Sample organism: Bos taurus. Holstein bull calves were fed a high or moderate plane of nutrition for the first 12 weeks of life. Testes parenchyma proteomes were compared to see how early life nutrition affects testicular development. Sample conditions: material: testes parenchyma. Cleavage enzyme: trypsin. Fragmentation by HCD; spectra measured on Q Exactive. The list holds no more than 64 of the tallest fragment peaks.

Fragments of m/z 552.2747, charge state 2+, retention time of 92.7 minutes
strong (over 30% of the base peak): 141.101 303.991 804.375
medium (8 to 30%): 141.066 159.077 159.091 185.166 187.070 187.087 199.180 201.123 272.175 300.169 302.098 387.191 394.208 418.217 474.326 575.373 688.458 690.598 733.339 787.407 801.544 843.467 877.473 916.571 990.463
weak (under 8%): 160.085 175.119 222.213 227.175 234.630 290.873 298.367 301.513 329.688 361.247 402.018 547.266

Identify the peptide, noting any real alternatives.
{"LWAWEGWR": "confident, 99%"}

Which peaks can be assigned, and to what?
159.091 Imm-W, 175.119 y1, 272.175 a2, 300.169 b2, 418.217 y3, 547.266 y4, 733.339 y5, 804.375 y6, 990.463 y7